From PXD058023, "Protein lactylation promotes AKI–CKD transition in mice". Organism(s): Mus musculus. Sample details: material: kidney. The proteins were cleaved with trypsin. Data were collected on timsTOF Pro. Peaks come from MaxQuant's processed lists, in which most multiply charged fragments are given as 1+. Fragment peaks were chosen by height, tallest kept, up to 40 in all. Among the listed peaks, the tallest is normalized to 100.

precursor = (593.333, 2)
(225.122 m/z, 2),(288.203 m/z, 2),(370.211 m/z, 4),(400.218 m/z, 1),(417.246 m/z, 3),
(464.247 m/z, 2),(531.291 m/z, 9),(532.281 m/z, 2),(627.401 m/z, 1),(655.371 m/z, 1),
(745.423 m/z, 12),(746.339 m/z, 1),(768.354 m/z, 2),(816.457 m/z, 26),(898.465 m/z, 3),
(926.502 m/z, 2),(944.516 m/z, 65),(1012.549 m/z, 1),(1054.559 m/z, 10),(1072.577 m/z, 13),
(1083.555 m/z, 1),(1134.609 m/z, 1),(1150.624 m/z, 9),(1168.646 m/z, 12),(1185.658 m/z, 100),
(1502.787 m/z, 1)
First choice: IQQAK[hydroxyisobutyryl]NEIR
ID confidence: fairly high, 90%
Elemental formula: C50H88N16O17
Calculated monoisotopic mass: 1184.6513 Da
Protein's organism: Mus musculus
Neutral mass: 1184.651 Da
Annotation:
(225.122 m/z, 2) "b2-NH3",(288.203 m/z, 2) "y2",(370.211 m/z, 4) "b3",(400.218 m/z, 1) "y3-NH3",(417.246 m/z, 3) "y3",
(464.247 m/z, 2) "y7-NH3 2+",(531.291 m/z, 9) "y4",(532.281 m/z, 2) "n/a",(627.401 m/z, 1) "n/a",(655.371 m/z, 1) "b5",
(745.423 m/z, 12) "y5",(746.339 m/z, 1) "n/a",(768.354 m/z, 2) "n/a",(816.457 m/z, 26) "y6",(898.465 m/z, 3) "b7",
(926.502 m/z, 2) "y7-H2O",(944.516 m/z, 65) "y7",(1012.549 m/z, 1) "n/a",(1054.559 m/z, 10) "y8-H2O",(1072.577 m/z, 13) "y8",
(1083.555 m/z, 1) "n/a",(1134.609 m/z, 1) "n/a",(1150.624 m/z, 9) "n/a",(1168.646 m/z, 12) "n/a",(1185.658 m/z, 100) "precursor",
(1502.787 m/z, 1) "n/a"